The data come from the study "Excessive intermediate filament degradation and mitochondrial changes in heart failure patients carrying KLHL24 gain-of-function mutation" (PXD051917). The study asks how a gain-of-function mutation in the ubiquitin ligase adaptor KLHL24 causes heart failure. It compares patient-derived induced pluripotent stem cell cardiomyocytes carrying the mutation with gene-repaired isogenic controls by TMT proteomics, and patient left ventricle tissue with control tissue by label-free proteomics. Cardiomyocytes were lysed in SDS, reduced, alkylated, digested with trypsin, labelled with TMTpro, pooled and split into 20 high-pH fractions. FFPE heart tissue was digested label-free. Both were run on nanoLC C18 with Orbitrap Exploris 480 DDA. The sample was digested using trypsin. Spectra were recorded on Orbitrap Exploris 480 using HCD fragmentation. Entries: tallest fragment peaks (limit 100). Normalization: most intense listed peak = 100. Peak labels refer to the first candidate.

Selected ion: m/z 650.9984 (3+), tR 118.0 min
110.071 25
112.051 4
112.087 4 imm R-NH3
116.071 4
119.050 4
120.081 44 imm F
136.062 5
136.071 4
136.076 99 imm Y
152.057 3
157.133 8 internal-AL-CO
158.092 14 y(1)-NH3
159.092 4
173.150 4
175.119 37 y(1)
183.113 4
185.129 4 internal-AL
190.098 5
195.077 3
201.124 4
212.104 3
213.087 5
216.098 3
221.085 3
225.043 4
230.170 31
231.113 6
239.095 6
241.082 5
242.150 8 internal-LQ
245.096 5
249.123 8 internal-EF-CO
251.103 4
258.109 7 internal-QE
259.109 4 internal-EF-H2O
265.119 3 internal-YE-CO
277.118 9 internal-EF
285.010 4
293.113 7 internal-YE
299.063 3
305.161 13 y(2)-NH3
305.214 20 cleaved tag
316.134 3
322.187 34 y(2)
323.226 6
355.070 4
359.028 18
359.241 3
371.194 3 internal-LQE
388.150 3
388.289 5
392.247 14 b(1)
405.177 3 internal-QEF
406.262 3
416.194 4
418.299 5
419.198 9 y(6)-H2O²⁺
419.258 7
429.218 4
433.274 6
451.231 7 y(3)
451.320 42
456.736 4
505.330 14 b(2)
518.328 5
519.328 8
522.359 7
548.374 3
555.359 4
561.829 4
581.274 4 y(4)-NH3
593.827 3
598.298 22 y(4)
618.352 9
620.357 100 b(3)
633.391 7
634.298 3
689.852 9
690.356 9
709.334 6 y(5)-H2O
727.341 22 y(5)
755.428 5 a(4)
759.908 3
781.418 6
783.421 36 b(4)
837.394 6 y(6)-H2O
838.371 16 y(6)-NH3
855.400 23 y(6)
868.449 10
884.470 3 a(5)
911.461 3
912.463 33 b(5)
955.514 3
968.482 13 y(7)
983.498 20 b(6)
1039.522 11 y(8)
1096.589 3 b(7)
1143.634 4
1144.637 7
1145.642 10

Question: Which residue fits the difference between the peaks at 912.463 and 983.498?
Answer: Observed 71.035, residue mass 71.037, matched to alanine (A).

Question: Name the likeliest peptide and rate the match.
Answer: {"(+304.21)-SLDYEALQEFEFR": "confident, 99%"}

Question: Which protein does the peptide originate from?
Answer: Protocadherin beta-14 (PCDHB14, Q9Y5E9), residues 518 to 530.